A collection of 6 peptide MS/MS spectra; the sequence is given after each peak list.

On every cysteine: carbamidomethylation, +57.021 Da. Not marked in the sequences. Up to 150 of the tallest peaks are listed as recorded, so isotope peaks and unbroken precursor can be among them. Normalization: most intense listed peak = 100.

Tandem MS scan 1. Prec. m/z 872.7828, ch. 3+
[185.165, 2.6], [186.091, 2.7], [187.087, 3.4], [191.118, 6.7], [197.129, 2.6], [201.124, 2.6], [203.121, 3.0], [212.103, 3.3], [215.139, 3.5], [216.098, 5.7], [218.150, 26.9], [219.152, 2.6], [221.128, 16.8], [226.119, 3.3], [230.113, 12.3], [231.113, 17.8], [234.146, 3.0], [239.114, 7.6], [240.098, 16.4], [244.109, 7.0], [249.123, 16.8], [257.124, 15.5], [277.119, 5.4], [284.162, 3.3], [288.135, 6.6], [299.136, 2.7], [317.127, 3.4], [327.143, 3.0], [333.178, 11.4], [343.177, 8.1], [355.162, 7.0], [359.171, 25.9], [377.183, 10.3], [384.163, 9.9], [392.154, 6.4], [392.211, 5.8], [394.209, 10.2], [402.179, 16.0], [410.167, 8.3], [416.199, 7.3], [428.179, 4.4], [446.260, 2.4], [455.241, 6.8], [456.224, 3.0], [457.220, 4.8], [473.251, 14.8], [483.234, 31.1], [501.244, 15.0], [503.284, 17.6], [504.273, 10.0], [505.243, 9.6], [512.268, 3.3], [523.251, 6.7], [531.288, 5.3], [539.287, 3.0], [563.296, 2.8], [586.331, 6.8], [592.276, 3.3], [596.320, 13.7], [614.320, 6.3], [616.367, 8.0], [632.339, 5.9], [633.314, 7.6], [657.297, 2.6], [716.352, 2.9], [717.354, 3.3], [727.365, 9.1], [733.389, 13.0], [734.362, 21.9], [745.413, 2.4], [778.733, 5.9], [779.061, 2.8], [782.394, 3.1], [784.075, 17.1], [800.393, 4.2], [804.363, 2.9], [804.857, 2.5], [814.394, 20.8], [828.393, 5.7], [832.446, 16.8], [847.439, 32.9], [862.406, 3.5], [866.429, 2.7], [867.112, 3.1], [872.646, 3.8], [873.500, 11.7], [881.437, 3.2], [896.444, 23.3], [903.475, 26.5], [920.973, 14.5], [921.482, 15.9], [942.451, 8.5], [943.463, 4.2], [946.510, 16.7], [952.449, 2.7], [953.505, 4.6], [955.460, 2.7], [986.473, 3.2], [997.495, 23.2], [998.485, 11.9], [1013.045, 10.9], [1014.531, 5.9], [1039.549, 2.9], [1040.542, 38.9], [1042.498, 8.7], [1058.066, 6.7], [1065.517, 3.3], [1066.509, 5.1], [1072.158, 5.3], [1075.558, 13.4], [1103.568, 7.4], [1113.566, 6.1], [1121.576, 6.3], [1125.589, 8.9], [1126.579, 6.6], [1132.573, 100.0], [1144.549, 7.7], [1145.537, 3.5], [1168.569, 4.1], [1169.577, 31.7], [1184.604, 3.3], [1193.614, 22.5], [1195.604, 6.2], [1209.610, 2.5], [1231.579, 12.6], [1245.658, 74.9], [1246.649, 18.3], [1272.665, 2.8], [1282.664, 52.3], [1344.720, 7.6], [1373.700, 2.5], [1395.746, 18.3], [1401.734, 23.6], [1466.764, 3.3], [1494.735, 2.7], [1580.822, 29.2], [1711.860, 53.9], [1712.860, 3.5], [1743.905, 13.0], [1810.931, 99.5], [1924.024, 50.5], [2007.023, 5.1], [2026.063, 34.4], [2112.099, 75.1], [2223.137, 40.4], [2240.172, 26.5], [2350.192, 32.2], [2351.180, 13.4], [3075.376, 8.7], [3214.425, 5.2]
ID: FTQQSTIVMNAILEHASEIGLDAK, probability 99%
Error: +0.0 ppm
Fragment assignments: y17 1810.93 | y20 2112.10 | y16 1711.86 | y12 1282.66 | y18 1924.02 | y21-17 2223.14 | y10 1040.54 | y16-18^2+ 847.44 | y22-18 2350.19 | y11 1169.58 | y15 1580.82 | y2 218.15 | y9 903.48 | y21 2240.17 | b3-18 359.17 | y13 1395.75 | b2-18 231.11 | y5 503.28 | a2 221.13 | b2 249.12 | y8 832.45 | int. QQ 257.12 | y22-18 M+1 2351.18 | int. TQ 230.11 | y3 333.18 | y19^2+ 1013.05 | b3 377.18 | b4 505.24 | y6 616.37 | y12-17^2+ 633.31 | int. VMNA 416.20 | int. QS 216.10 | y19-18 2007.02 | y18-18^2+ 953.51 | int. TI 215.14 | y16 M+1 1712.86 | int. MNA 317.13 | b5 592.28 | y10-17^2+ 512.27 | y14 1466.76 | y22^2+ 1184.60 | int. TQ-18 212.10 | y15-17^2+ 782.39 | p-17^3+ 867.11 | y2 M+1 219.15 | int. TI-18 197.13 | y2-17 201.12 | y7 745.41 | y4 446.26

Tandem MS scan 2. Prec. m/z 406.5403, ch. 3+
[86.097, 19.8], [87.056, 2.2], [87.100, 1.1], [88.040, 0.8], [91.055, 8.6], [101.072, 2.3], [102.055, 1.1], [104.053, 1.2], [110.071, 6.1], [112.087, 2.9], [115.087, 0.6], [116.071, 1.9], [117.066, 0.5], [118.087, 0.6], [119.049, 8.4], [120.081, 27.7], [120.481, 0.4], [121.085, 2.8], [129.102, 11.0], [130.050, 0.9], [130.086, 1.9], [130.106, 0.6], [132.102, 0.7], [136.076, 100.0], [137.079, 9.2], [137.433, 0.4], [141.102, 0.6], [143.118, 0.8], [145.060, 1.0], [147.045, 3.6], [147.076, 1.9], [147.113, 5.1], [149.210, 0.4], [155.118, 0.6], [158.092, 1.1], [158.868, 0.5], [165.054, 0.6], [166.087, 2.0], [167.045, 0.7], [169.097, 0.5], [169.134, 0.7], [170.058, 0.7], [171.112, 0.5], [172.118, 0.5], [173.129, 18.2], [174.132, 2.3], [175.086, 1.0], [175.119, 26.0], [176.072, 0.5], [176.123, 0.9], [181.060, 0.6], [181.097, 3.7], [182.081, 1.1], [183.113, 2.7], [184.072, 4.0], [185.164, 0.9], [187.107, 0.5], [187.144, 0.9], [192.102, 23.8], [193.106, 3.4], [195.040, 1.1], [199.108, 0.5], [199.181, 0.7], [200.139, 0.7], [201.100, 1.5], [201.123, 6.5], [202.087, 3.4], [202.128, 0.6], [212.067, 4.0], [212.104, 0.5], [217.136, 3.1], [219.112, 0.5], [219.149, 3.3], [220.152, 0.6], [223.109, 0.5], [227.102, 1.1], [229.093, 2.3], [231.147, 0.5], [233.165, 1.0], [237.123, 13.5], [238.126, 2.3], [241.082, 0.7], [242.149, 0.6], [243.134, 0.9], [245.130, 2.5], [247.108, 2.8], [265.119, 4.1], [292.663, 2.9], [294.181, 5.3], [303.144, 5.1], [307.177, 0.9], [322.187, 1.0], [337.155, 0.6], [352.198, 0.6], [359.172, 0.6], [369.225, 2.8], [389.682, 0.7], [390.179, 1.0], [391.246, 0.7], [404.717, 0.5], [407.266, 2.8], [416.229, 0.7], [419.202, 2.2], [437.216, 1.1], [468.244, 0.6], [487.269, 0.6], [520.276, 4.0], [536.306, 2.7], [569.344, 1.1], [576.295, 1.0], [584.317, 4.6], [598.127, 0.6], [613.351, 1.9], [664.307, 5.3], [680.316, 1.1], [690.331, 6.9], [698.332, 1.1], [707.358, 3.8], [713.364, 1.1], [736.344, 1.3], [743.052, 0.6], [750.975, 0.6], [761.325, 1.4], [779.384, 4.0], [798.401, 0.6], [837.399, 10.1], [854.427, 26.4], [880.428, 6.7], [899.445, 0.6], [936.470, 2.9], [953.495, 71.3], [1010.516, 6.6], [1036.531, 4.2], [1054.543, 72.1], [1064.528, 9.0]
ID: YTVFNRFDR, probability 99%
Error: +0.1 ppm
Fragment assignments: imm(Y) 136.08 | y8 1054.54 | y7 953.50 | imm(F) 120.08 | y6 854.43 | y1 175.12 | int. TV-28 173.13 | a2 237.12 | y6-17 837.40 | imm(Y) M+1 137.08 | y5-17 690.33 | int. TV 201.12 | y8-18 1036.53 | b2 265.12 | y5 707.36 | y7-17 936.47 | imm(R-17) 112.09 | b2-18 247.11 | imm(F) M+1 121.09 | int. TV-18 183.11 | int. TV-28 M+1 174.13 | a2 M+1 238.13 | y3-18 419.20 | imm(N) 87.06 | y3 437.22 | y1-17 158.09 | y4-17 576.30 | y1 M+1 176.12 | imm(D) 88.04 | y7-18^2+ 468.24 | int. TV M+1 202.13 | y3^2+ 219.11

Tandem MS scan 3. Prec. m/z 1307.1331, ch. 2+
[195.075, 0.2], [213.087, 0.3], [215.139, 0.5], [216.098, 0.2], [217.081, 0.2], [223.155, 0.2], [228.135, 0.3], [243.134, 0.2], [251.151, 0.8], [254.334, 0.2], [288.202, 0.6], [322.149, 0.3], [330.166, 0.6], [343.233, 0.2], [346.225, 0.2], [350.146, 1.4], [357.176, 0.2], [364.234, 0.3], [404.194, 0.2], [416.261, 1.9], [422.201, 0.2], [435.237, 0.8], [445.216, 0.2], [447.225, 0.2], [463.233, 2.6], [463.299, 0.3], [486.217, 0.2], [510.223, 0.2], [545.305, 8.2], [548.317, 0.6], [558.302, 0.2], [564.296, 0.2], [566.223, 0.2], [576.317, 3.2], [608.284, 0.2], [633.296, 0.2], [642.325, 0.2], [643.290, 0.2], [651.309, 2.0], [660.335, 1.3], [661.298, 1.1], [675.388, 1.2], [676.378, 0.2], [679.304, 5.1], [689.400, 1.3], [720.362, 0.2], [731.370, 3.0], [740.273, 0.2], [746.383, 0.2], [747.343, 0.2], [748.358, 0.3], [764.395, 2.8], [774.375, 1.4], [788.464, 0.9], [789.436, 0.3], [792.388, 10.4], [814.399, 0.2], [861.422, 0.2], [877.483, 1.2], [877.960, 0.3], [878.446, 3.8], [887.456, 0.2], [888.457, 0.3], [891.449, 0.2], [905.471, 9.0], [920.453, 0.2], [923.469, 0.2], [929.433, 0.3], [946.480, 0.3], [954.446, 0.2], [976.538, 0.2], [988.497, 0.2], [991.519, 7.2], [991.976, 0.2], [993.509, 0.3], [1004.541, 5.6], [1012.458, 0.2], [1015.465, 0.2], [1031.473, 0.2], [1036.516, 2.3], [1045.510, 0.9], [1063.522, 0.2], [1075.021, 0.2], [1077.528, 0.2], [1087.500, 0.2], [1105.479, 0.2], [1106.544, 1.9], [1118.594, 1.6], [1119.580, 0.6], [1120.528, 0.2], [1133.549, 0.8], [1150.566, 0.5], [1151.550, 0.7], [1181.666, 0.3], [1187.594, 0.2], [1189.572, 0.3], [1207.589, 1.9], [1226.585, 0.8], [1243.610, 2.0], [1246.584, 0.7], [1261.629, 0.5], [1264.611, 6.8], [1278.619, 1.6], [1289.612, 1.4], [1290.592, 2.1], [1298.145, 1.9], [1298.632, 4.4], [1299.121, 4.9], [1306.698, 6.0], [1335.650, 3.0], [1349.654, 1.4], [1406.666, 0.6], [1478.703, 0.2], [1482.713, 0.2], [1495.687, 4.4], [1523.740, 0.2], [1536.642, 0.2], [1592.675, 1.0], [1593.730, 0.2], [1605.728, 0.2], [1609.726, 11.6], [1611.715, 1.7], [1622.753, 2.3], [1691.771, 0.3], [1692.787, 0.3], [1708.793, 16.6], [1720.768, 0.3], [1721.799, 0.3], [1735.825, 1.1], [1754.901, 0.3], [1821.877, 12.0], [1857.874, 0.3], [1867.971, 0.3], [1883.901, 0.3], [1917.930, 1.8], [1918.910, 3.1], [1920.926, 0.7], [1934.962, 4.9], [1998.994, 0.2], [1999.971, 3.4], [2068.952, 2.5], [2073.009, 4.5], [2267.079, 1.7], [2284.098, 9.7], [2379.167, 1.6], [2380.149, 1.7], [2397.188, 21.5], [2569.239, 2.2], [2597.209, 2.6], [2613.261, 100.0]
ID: TDLPDHLIVNCAGTDIFADEQIR, probability 99%
Error: -0.9 ppm
Fragment assignments: p 2613.26 | y21 2397.19 | y15 1708.79 | y16 1821.88 | y14 1609.73 | b7 792.39 | y20 2284.10 | b8 905.47 | y4 545.31 | y8 991.52 | y11 1264.61 | b9 1004.54 | b6 679.30 | y17 1934.96 | y13 1495.69 | p-17^2+ 1298.63 | y7 878.45 | int. PDHLI 576.32 | y12 1335.65 | y6 731.37 | a7 764.40 | int. LPDH 463.23 | b19 2068.95 | b15 1622.75 | y18^2+ 1036.52 | a6 651.31 | y9 1106.54 | y3 416.26 | y10 1207.59 | y17-17 1917.93 | y20-17 2267.08 | y21-18 2379.17 | b10 1118.59 | b11 1278.62 | b12 1349.65 | b7-18 774.38 | int. PDH 350.15 | y5 660.34 | b16 1735.83 | b6-18 661.30 | int. HL 251.15 | y20-18^2+ 1133.55 | y2 288.20 | b13 1406.67 | b3 330.17 | y15-17 1691.77 | y15-17 M+1 1692.79 | y10-18 1189.57 | int. HLI 364.23 | int. PD 213.09 | int. HLIV 463.30 | int. DIFA 447.23 | b15-17 1605.73 | y5-18 642.33 | b2 217.08 | b8-18 887.46 | int. HL-28 223.16 | int. DEQI 486.22

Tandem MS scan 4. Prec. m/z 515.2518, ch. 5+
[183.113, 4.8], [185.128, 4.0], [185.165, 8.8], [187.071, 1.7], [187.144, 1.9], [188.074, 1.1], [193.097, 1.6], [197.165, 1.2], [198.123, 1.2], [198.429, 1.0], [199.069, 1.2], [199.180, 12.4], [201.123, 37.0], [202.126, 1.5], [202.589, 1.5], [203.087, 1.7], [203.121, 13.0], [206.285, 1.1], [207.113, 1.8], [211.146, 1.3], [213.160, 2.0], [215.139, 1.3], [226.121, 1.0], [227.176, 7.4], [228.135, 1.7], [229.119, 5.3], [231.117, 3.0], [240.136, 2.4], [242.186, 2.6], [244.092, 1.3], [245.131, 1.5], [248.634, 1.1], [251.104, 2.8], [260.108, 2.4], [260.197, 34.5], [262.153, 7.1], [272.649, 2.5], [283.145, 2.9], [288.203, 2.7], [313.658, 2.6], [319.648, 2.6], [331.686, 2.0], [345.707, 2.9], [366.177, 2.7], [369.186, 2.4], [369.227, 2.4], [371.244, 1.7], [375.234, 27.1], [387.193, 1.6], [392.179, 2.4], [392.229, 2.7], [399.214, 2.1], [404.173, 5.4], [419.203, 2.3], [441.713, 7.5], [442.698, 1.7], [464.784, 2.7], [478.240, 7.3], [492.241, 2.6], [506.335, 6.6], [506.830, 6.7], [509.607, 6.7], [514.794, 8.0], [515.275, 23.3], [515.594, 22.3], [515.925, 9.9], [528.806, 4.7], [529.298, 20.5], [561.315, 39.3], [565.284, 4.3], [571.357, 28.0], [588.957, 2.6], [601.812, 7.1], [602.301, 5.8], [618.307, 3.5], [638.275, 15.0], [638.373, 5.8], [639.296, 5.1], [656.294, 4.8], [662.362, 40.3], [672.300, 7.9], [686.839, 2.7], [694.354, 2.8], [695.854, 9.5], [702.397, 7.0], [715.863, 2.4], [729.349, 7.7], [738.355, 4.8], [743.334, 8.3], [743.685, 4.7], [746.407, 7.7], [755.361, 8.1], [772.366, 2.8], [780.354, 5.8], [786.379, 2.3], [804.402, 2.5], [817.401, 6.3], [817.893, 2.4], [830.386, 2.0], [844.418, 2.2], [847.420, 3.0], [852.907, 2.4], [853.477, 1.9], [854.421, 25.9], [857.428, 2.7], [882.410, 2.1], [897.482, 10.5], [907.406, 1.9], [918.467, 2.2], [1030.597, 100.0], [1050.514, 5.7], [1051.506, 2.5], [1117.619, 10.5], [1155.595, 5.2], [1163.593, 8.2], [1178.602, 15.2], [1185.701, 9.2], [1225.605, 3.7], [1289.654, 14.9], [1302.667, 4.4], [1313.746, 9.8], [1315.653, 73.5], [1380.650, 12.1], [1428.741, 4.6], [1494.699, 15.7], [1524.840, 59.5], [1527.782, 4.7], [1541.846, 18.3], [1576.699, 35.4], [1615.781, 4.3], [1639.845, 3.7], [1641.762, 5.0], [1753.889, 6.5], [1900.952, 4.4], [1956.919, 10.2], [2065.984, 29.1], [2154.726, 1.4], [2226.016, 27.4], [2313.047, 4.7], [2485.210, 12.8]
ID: SCRPGNFNLRDDSGVPRDPGDIK, probability 90%
Error: -0.9 ppm
Fragment assignments: b14 1576.70 | y2 260.20 | y5 529.30 | y22 2485.21 | y8 897.48 | y16 1753.89 | b3 404.17 | b21 2313.05 | y17 1900.95 | y15 1639.85 | y6-18^2+ 313.66 | y2-18 242.19 | b3^2+ 202.59

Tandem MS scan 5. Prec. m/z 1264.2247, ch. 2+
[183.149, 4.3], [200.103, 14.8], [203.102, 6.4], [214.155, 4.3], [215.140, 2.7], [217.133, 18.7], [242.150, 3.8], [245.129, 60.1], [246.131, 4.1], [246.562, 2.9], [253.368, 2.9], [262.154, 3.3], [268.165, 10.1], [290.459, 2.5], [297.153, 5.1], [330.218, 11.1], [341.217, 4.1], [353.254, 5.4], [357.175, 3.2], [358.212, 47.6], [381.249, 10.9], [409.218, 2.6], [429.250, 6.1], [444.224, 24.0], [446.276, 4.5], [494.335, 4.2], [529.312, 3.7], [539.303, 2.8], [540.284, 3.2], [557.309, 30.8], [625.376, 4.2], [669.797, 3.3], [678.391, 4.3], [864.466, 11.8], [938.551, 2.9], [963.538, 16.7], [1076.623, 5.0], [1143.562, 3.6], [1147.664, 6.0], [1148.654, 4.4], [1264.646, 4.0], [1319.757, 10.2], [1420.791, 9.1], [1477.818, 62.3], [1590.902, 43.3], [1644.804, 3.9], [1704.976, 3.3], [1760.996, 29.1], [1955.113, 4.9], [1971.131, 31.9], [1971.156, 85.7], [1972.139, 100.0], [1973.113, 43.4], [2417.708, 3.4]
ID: AQPFIPIGILGTTAAIVWGVIAYR, probability 99%
Error: -0.6 ppm
Fragment assignments: y14 1477.82 | int. PF 245.13 | int. PFI 358.21 | y15 1590.90 | y19 1971.13 | b5 557.31 | y17 1761.00 | b4 444.22 | int. PF-28 217.13 | y8 963.54 | b2 200.10 | y7 864.47 | int. IPIG 381.25 | y12 1319.76 | int. PIG 268.17 | y13 1420.79 | int. TT 203.10 | y10 1147.66 | b3 297.15 | y9 1076.62 | y6 678.39 | int. PIGIL 494.34 | int. PF M+1 246.13 | int. GILG 341.22 | a5 529.31 | b5-17 540.28 | b5-18 539.30 | y3 409.22

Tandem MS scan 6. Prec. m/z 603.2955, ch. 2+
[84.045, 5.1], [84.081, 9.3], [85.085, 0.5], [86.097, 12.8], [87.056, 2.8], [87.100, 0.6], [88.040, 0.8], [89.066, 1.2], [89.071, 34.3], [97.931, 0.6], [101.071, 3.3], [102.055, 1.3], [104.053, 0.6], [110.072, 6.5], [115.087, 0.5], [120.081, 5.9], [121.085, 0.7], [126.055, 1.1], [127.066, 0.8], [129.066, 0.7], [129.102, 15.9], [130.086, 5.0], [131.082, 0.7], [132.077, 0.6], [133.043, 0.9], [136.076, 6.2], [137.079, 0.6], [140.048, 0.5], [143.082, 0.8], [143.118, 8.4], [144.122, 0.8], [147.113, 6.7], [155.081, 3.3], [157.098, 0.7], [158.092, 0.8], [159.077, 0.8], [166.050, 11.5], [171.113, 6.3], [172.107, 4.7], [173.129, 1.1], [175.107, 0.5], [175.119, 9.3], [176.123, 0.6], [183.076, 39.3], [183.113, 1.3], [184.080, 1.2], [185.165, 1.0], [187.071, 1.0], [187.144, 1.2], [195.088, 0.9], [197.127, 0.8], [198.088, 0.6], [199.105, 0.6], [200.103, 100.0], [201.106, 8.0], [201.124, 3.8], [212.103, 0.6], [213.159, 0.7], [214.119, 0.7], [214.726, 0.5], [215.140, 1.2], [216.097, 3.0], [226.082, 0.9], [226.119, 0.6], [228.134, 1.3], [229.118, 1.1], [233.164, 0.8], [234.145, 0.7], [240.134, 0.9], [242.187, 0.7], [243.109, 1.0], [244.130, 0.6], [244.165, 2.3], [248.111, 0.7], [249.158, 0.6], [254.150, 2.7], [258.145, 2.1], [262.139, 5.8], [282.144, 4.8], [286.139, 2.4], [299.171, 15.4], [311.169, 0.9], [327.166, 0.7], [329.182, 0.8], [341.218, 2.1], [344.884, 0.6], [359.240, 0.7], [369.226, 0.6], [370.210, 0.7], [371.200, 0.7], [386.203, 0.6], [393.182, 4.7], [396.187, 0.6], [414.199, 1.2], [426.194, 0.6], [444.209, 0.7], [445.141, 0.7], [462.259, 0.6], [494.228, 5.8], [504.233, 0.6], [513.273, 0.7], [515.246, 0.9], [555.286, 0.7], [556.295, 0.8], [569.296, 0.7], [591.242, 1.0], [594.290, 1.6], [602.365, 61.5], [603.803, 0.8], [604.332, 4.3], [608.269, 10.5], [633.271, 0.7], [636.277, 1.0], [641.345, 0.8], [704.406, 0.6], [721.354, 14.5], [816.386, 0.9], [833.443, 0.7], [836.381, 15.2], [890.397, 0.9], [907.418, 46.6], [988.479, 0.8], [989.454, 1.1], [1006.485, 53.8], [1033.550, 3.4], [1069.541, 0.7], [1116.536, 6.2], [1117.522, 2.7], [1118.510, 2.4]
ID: AQVADINTMDK, probability 99%
Error: +0.5 ppm
Fragment assignments: b2 200.10 | y9 1006.49 | y8 907.42 | b2-17 183.08 | y1-18 129.10 | b3 299.17 | y7 836.38 | y6 721.35 | imm(L/I) 86.10 | y5 608.27 | imm(K-17) 84.08 | int. VA-28 143.12 | b2 M+1 201.11 | y1 147.11 | int. VA 171.11 | y10-18 1116.54 | y2 262.14 | y4 494.23 | imm(Q-17) 84.05 | y1-17 130.09 | b3-17 282.14 | a2 172.11 | y3 393.18 | int. DI-28 201.12 | imm(Q) 101.07 | int. NT 216.10 | imm(N) 87.06 | y10-17 1117.52 | int. VAD 286.14 | p-18^2+ 594.29 | int. QV 228.13 | b2-17 M+1 184.08 | int. QVAD 414.20 | int. DI 229.12 | y9-17 989.45 | y5-17 591.24 | int. AD 187.07 | int. INT-18 311.17 | y8-17 890.40 | imm(D) 88.04 | int. INT 329.18 | int. AD-28 159.08 | y9-18 988.48 | int. VA-28 M+1 144.12 | b4 370.21 | int. DINT 444.21 | imm(M) 104.05 | y2-18 244.13 | int. NT-18 198.09 | imm(L/I) M+1 87.10 | imm(K-17) M+1 85.09

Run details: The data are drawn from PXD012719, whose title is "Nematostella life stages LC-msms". Derived from Nematostella vectensis. Protease used: trypsin. Instrument used: Q Exactive. Fragments with a clear isotope pattern were recalculated as singly charged ions.